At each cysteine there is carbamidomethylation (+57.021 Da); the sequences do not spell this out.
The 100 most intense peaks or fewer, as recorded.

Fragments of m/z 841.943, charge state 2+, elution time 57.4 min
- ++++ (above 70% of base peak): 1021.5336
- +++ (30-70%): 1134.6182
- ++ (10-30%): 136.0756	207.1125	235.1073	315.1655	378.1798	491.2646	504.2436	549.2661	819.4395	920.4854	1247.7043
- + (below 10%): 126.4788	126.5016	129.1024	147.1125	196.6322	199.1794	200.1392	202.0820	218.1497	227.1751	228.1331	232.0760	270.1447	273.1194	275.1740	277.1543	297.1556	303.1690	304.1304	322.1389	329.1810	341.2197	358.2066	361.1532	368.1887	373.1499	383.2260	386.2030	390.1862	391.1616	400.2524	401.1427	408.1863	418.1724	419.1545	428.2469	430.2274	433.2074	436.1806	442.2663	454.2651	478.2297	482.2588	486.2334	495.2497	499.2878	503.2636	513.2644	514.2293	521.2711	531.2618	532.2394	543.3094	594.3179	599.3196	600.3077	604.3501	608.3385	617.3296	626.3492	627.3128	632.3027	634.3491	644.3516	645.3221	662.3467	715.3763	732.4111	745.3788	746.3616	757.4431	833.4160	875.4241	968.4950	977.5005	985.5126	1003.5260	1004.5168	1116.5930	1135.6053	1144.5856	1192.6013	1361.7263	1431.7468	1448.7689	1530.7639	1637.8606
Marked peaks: 147.1125 (y1), 218.1497 (y2), 378.1798 (y3), 491.2646 (y4), 604.3501 (y5), 732.4111 (y6), 819.4395 (y7), 920.4854 (y8), 1021.5336 (y9), 1134.6182 (y10), 1247.7043 (y11), 1448.7689 (y13), 235.1073 (b2), 322.1389 (b3), 436.1806 (b4), 549.2661 (b5), 662.3467 (b6), 129.1024 (y1-H2O), 200.1392 (y2-H2O), 361.1532 (y3-NH3), 715.3763 (y6-NH3), 1003.5260 (y9-H2O), 1431.7468 (y13-NH3), 304.1304 (b3-H2O), 418.1724 (b4-H2O), 419.1545 (b4-NH3), 532.2394 (b5-NH3), 645.3221 (b6-NH3), 207.1125 (a2), 408.1863 (a4), 521.2711 (a5), 199.1794 (internal-LI-CO), 202.0820 (internal-SN), 227.1751 (internal-LI), 228.1331 (internal-NL), 232.0760 (internal-CA), 273.1194 (internal-ASN), 297.1556 (internal-SNL-H2O), 315.1655 (internal-SNL), 329.1810 (internal-SQL), 341.2197 (internal-NLI), 386.2030 (internal-ASNL), 428.2469 (internal-SNLI), 430.2274 (internal-TSQL), 442.2663 (internal-NLIT), 136.0756 (imm Y)
Peptide call: YASNLITTSQLICAK, probability 0.99
Elemental formula: C73H123N19O24S
Calculated mass: 1681.8709 Da
Bond coverage: 13 of 14
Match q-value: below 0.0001
Protein match: RuvB-like helicase (SMACR_04189, A0A8S8ZG98)
Protein positions: 399-413
Precursor neutral mass: 1681.871 Da

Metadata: Species sampled: Sordaria macrospora. Recorded for this sample: strain: R19027 (wild type); genotype: wild type; genome: PRJNA391581; material: mycelium; time: 7 days; medium: BMM liquid medium; method: trypsin digestion, pH 8. The protease used was trypsin.